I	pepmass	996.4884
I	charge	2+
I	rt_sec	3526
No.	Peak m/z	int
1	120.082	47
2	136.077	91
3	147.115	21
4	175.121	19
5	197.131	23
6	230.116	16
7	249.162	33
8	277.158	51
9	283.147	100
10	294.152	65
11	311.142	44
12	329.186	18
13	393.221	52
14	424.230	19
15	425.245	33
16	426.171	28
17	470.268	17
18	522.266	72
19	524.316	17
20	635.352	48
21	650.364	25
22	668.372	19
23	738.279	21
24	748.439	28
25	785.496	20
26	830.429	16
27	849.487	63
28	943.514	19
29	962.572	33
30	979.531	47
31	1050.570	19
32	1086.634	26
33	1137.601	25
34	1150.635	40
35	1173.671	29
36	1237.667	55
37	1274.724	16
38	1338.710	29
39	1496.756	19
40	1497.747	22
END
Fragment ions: 147.115 y1+, 294.152 y2+, 393.221 y3+, 522.266 y4+, 635.352 y5+, 748.439 y6+, 849.487 y7+, 962.572 y8+, 1150.635 y10+, 1237.667 y11+, 1338.710 y12+, 311.142 b2+, 426.171 b3+, 1086.634 y10-CH4SO+, 1173.671 y11-CH4SO+, 1274.724 y12-CH4SO+, 738.279 b6-NH3+, 283.147 a2+, 120.082 Imm-F, 136.077 Imm-Y
Candidate: YFDNNTSGMITLLEVM[Oxidation]K
P(correct): 0.99
Monoisotopic mass: 1990.9380 Da; Error: +12.2 ppm; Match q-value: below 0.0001; Order not shown by the fragments: Y1-F2, G8-M9

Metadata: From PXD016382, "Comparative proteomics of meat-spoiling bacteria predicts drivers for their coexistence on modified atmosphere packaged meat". Recorded for this sample: material: bacterial cells; medium: meat simulation medium; time: exponential growth phase. The peptides result from digestion with trypsin. MS/MS on Q Exactive HF-X, fragmentation by HCD.